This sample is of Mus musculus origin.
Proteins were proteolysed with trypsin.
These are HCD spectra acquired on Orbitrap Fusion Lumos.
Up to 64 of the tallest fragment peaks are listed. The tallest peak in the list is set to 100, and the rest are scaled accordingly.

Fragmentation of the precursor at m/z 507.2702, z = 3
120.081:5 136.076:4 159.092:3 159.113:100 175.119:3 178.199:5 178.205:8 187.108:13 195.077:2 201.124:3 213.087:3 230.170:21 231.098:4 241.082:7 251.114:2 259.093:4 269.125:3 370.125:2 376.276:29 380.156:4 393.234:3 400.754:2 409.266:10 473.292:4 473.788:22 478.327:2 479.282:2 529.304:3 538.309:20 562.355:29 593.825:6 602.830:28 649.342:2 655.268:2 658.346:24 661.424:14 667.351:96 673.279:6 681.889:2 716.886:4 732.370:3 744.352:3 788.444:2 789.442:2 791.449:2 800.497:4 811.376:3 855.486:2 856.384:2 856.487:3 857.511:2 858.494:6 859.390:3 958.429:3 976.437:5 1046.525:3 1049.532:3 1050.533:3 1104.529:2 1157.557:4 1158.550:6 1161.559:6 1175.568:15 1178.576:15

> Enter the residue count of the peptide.
Its length is 10 residues.

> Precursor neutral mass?
M = (m/z − 1.00728) × 3 = 1518.789 Da.

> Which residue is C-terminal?
Lysine (K)

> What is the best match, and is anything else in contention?
SVEEEERVWK[+229.1629] - 0.99

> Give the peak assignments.
159.092 immonium W | 159.113 a2 | 187.108 b2 | 230.170 cleaved tag | 231.098 internal-EE-28 | 241.082 internal-EE-18 | 259.093 internal-EE | 376.276 y1 | 400.754 y4-17(2+) | 409.266 y4(2+) | 473.788 y5(2+) | 529.304 y6-18(2+) | 538.309 y6(2+) | 562.355 y2 | 593.825 y7-18(2+) | 602.830 y7(2+) | 658.346 y8-18(2+) | 661.424 y3 | 667.351 y8(2+) | 716.886 y9(2+) | 800.497 y4-17

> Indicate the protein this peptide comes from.
Ribosome-binding protein 1 (Rrbp1, Q99PL5), residues 1347 to 1356.